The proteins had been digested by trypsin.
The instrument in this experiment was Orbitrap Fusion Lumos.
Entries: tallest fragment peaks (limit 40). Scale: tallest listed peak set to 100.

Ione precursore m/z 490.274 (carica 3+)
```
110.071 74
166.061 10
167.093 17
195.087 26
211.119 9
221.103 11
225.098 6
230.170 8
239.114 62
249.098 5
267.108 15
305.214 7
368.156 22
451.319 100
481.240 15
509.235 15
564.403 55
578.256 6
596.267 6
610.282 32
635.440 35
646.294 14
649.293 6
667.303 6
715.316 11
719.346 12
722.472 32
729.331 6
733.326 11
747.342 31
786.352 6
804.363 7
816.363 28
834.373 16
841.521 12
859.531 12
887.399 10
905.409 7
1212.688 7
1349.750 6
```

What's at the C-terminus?
Lysine (K)

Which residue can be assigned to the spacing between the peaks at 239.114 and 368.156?
A difference of 129.042 is observed; it matches glutamate (E), residue mass 129.043.

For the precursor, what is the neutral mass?
Take the m/z, subtract 1.00728, multiply what remains by 3, and you get 1467.800 Da.

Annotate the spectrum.
451.319 = y1 +K[+304.2071]; 564.403 = y2 +I; 635.440 = y3 +A; 722.472 = y4 +S; 859.531 = y5 +H; 239.114 = b2 +TH; 368.156 = b3 +E; 481.240 = b4 +L; 610.282 = b5 +E; 747.342 = b6 +H; 834.373 = b7 +S; 905.409 = b8 +A; 841.521 = y5-H2O; 1212.688 = y8-H2O; 1349.750 = y9-H2O; 221.103 = b2-H2O; 729.331 = b6-H2O; 816.363 = b7-H2O; 887.399 = b8-H2O; 211.119 = a2; 719.346 = a6; 225.098 = int(HS); 249.098 = int(HE-H2O); 267.108 = int(HE); 509.235 = int(HELE); 110.071 = Imm-H; 305.214 = intact tag

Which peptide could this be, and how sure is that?
THELEHSAIK[+304.2071] [99%]

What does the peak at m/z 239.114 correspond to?
The peak at m/z 239.114 comes from b2, that is, the first 2 residues (TH), charge 1+.

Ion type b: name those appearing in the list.
b2, b3, b4, b5, b6, b7 and b8.

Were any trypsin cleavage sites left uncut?
No missed cleavages.